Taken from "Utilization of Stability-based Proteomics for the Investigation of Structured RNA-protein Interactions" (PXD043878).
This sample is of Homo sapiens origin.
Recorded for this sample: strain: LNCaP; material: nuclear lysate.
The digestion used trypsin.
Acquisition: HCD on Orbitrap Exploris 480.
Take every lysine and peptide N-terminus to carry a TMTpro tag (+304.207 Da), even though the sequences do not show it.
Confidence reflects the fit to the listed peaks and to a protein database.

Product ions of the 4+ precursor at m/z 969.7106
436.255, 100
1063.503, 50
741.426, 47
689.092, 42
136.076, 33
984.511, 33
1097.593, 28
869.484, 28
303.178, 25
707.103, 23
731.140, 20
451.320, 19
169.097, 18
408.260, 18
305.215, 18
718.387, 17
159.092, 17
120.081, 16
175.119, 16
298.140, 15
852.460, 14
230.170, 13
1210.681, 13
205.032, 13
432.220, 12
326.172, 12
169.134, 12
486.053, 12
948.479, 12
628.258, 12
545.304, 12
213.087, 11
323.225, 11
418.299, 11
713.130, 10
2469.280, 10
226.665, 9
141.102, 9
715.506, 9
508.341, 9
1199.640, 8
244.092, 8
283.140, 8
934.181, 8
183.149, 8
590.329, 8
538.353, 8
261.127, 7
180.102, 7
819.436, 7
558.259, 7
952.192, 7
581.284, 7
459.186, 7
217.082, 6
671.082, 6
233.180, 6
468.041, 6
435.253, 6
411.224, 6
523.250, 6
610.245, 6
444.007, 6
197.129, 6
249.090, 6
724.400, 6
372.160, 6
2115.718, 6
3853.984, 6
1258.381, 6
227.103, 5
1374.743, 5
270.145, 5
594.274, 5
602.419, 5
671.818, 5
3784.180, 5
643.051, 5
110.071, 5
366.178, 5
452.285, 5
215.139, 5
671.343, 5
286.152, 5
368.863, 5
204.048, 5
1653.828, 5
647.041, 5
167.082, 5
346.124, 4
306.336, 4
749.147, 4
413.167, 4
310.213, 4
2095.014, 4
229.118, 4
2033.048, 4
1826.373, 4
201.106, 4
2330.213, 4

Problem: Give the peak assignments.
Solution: Imm-Y = 136.076; int(PA-CO) = 141.102; int(PA) = 169.097; int(PV-CO) = 169.134; y1 = 175.119; int(PV) = 197.129; int(DP) = 213.087; int(DT) = 217.082; int(LD) = 229.118; int(EN) = 244.092; int(TM[+15.9949]) = 249.090; int(LM[+15.9949]) = 261.127; int(PGQ) = 283.140; y2-NH3 = 286.152; int(PAE) = 298.140; y2 = 303.178; whole tag = 305.215; int(PVL) = 310.213; int(TED) = 346.124; a1 = 408.260; int(PAEL) = 411.224; int(EDPA) = 413.167; y3 = 432.220; b1 = 436.255; y4 = 545.304; int(PAELM[+15.9949]) = 558.259; b3 = 590.329; int(PGQTED) = 628.258; int(PAELM[+15.9949]L) = 671.343; b4 = 718.387; y6-NH3 = 724.400; y6 = 741.426; b5 = 819.436; y7-NH3 = 852.460; y7 = 869.484; b6 = 948.479; y8 = 984.511; b7 = 1063.503; y9 = 1097.593; y10 = 1210.681

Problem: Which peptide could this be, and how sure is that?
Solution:
  MPGQTEDPAELM[+15.9949]LENYDTM[+15.9949]YLLDQPVLEQR | 99%

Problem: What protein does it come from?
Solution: Ribosomal biogenesis protein LAS1L (LAS1L, Q9Y4W2), residues 655 to 684.

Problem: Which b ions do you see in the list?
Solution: b1, b3, b4, b5, b6 and b7.